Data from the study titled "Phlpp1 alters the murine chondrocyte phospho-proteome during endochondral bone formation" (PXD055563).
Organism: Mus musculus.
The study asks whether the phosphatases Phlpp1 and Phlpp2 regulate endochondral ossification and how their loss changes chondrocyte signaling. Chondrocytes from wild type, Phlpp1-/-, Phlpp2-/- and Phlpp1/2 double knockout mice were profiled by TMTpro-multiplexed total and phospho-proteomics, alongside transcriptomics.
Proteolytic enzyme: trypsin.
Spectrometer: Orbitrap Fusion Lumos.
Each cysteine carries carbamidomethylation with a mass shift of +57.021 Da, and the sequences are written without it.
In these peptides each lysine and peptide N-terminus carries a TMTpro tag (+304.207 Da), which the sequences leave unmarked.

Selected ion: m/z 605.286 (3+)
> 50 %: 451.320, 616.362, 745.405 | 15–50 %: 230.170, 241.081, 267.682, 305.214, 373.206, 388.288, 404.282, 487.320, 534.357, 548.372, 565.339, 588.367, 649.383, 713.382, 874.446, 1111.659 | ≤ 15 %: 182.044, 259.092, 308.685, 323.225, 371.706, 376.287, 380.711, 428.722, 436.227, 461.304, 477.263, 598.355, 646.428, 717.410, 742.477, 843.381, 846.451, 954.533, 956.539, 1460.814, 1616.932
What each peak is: 451.32 -> y1 +K, 598.36 -> y2 +M[Oxidation], 713.38 -> y3 +D, 404.28 -> b1 +V, 843.38 -> b4 +T[Phospho]EE, 534.36 -> y2-CH4SO, 649.38 -> y3-CH4SO, 487.32 -> b2-H3PO4, 616.36 -> b3-H3PO4, 745.41 -> b4-H3PO4, 874.45 -> b5-H3PO4, 376.29 -> a1, 241.08 -> EE-H2O internal, 259.09 -> EE internal, 305.21 -> cleaved tag
ID: VT[Phospho]EEEEDM[Oxidation]K 99%
Mods: phosphorylation on T2 and oxidation on M8 | Monoisotopic mass: 1812.8350 Da | Intensity explained: 55% | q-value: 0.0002